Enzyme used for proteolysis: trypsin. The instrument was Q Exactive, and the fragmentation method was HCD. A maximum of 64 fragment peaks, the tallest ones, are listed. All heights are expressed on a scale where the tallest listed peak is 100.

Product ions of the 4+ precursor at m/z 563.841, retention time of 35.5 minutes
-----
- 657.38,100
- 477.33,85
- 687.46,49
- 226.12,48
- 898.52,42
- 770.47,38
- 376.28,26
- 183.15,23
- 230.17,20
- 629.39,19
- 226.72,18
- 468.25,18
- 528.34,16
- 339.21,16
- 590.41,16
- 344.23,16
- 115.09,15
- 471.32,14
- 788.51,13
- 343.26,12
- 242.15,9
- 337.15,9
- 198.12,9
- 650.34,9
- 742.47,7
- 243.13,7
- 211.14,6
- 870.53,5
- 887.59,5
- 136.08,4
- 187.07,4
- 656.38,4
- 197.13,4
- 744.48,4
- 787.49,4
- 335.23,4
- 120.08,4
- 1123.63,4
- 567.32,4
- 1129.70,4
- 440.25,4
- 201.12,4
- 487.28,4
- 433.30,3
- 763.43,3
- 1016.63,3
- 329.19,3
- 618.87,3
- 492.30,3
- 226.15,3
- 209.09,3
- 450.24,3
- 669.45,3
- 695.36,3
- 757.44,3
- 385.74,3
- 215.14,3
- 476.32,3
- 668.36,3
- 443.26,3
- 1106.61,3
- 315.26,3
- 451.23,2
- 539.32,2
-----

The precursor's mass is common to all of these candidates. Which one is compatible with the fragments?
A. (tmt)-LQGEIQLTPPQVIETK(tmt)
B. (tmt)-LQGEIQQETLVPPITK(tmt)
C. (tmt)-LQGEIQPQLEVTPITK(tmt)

Choose C, (tmt)-LQGEIQPQLEVTPITK(tmt). b and y ions with a match: 8 for A, 11 for B and 17 for C.

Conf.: very strong
Assignments: 376.28 = y1 | 477.33 = y2 | 590.41 = y3 | 687.46 = y4 | 344.23 = y4++ | 788.51 = y5 | 887.59 = y6 | 1016.63 = y7 | 1129.70 = y8 | 629.39 = y9++ | 343.26 = b1 | 471.32 = b2 | 528.34 = b3 | 657.38 = b4 | 770.47 = b5 | 898.52 = b6 | 1123.63 = b8 | 669.45 = y4-H2O | 335.23 = y4-H2O++ | 1106.61 = b8-NH3 | 315.26 = a1 | 742.47 = a5 | 870.53 = a6 | 183.15 = PI-CO internal | 187.07 = GE internal | 197.13 = IT-H2O internal | 198.12 = QP-CO internal | 201.12 = VT internal | 211.14 = PI internal | 215.14 = IT internal | 226.12 = QP internal | 242.15 = IQ internal | 243.13 = EI internal | 339.21 = IQP internal | 443.26 = LEVT internal | 468.25 = EIQP internal | 567.32 = PQLEV internal | 668.36 = PQLEVT internal | 230.17 = intact tag